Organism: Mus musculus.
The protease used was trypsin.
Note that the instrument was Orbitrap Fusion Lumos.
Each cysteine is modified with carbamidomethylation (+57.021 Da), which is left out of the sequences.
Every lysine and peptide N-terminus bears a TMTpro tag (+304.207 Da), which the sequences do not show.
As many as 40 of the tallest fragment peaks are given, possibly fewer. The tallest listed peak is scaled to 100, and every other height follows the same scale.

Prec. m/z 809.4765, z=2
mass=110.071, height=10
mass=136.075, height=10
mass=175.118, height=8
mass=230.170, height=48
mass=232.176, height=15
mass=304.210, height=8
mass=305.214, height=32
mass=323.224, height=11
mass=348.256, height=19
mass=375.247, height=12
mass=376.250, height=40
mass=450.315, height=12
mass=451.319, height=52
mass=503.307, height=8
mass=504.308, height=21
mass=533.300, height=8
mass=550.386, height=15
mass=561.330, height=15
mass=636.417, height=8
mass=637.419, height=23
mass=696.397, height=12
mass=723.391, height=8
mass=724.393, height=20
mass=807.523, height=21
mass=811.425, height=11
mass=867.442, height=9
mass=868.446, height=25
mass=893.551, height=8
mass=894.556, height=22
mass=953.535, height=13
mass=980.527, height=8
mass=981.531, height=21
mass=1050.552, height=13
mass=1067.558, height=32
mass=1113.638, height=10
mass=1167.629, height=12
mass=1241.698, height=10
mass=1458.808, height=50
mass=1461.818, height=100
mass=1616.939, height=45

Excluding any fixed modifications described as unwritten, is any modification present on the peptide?
No reportable modification.

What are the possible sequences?
AQGYSGLSVK
Reliability: confident, 99%
Competing matches: none close

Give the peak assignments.
451.32 [y1] | 550.39 [y2] | 637.42 [y3] | 807.52 [y5] | 894.56 [y6] | 376.25 [b1] | 504.31 [b2] | 561.33 [b3] | 724.39 [b4] | 811.43 [b5] | 868.45 [b6] | 981.53 [b7] | 1167.63 [b9] | 1050.55 [b8-H2O] | 348.26 [a1] | 696.40 [a4] | 953.54 [a7] | 136.08 [imm Y] | 305.21 [tag ion]

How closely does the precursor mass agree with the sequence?
Taking 809.4764 as the calculated m/z, the error equals +0.1 ppm.

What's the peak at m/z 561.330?
Peak m/z 561.330 -> b3: the first 3 residues (AQG), charge 1+.